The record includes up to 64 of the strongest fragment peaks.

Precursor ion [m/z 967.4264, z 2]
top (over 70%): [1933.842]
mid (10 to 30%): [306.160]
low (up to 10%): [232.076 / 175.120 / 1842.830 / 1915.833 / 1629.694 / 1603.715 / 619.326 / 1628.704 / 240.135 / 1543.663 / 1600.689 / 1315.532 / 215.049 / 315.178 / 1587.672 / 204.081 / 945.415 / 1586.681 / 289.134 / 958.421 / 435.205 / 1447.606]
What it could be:
#1 AC[Carbamidomethyl]VPSGASTGEFEALEMR plus a sodium ion in place of a proton (+21.982 Da), site not determined (tentative, 40%)
Fragment annotation:
175.120,y1
204.081,a2
232.076,b2
289.134,y2-NH3
306.160,y2
435.205,y3
619.326,y5
958.421,precursor-H2O++
1315.532,b13
1586.681,y15-NH3
1587.672,y15-NH3 13C
1603.715,y15
1628.704,b16
1629.694,b16 13C
1933.842,precursor

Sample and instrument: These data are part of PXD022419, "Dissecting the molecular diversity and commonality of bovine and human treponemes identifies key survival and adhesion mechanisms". Recorded for this sample: material: cell pellet. Proteins were cut into peptides with trypsin. Recorded on Q Exactive.